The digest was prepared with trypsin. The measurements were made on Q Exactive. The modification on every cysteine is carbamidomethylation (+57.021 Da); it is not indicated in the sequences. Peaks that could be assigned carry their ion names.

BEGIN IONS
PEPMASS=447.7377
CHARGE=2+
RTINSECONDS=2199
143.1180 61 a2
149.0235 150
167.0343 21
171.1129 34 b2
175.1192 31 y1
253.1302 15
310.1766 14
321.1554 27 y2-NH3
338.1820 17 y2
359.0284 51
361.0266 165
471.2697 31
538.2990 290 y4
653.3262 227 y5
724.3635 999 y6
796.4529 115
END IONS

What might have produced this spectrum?
1. AVADTVYR (confidence 0.99)